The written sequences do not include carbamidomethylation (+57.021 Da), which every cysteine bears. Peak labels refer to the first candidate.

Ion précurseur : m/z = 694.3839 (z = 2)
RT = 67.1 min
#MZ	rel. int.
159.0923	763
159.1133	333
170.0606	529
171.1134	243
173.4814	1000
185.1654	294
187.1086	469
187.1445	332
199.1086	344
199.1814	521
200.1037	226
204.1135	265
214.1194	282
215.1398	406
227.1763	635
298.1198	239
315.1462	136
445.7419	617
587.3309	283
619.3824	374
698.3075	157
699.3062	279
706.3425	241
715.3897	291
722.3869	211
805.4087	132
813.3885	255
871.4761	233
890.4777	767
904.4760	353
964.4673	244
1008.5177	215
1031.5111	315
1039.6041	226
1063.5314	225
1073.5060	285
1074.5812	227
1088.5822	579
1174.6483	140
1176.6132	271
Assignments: a2 (159.11); b2 (187.11); y8^2 (445.74); y6 (722.39); y8 (890.48); y10 (1088.58)
Peptide candidates:
1) SVLPTPAGDVLYR 90%
Theoretical neutral mass: 1386.7507 Da; Precursor error: +1.8 ppm; Intensity explained: 21%; Backbone bonds with an ion: 4 of 12; Source protein: Transcriptional regulator, LysR family (DVU_1331, Q72CF2); Organism: Nitratidesulfovibrio vulgaris; Order taken from the database: S1-V2, P4-T5, P6-A7, G8-R13

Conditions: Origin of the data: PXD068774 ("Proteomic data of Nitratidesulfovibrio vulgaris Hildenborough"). The specimen is from Nitratidesulfovibrio vulgaris str. Hildenborough. Sample conditions: strain: Hildenborough DSM 644; material: whole cell pellet; treatment: no sulfamethoxazole; dose: 0 µM; medium: hydrogen, acetate, sulfate; time: day 31, late stationary phase; extract: tryptic digest of crude extract. Digested with trypsin. Instrument = Orbitrap Fusion; fragmentation = HCD.